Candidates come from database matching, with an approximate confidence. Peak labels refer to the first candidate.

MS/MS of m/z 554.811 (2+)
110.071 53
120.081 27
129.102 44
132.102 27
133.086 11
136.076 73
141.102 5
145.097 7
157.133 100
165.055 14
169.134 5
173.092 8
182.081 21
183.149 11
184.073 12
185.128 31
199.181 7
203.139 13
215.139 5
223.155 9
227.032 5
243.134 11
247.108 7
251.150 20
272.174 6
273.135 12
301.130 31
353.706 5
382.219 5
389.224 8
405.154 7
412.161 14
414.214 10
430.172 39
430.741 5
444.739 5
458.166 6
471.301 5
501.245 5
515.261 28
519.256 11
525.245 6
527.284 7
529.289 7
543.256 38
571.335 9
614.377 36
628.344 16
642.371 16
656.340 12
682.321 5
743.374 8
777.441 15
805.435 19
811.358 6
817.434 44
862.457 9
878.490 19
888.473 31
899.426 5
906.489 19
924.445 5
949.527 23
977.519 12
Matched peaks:
imm. F	120.081
y1	132.102
imm. Y	136.076
a2	141.102
y2-18	185.128
y2	203.139
b4	382.219
b8-18^2+	444.739
b5	529.289
int PGRFI	571.335
a6	614.377
b6	642.371
a7	777.441
b7	805.435
a8	878.490
b8-18	888.473
b8	906.489
a9	949.527
b9	977.519
Leading candidate: APGRFIYTAL (prob. 99%)
Mods: none; Molecular formula: C53H81N13O13; Monoisotopic mass: 1107.6077 Da; Intensity explained: 36%; Backbone bonds with an ion: 6 of 9; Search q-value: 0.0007; Source protein: Transcription factor COE2 (EBF2, Q9HAK2); Taxon: Homo sapiens; Neutral mass: 1107.607 Da; Order not shown by the fragments: A1-R4

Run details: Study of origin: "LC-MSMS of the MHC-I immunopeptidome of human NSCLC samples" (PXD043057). Sample origin: Homo sapiens. Conditions of this sample: material: lung tumor tissue; clinical group: non-small cell lung carcinoma; extract: MHC class I immunoprecipitation (W6/32), eluted peptides. A protease was not used on the sample before the peptides were measured. MS instrument: orbitrap.